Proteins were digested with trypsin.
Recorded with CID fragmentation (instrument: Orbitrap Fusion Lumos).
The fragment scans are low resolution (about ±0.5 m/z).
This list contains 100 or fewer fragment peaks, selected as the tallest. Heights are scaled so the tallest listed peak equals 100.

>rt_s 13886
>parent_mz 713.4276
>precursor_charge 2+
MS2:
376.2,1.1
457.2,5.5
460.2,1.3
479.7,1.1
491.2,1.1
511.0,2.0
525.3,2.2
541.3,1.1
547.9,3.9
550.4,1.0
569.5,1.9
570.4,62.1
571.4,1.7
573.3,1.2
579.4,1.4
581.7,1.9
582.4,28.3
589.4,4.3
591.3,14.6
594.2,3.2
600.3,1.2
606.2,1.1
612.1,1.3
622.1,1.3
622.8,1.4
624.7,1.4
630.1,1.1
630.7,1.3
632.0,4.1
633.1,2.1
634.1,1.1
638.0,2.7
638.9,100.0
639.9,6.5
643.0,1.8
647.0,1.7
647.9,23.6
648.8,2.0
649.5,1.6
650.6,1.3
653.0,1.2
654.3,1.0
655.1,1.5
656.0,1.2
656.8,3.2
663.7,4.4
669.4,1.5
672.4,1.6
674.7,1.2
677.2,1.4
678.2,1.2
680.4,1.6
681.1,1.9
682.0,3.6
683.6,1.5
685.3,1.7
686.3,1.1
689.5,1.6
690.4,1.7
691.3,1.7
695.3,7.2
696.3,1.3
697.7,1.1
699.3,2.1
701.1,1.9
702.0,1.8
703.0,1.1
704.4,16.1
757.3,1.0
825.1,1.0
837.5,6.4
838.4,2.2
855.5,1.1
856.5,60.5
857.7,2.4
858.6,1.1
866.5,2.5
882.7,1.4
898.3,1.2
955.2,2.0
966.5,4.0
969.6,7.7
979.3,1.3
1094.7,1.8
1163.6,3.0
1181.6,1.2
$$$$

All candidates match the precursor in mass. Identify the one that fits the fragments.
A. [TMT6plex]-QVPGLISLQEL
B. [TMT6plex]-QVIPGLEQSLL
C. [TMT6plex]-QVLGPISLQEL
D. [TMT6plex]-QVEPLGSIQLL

B. Matched ions (b and y): 5 for A, 11 for B, 7 for C and 6 for D.

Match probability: 99%
Peak labels: 457.2 b2, 570.4 b3, 571.4 b3 isotope, 589.4 y5, 704.4 precursor-18^2, 837.5 b6, 838.4 b6 isotope, 856.5 y8, 966.5 b7, 969.6 y9, 1163.6 b9-18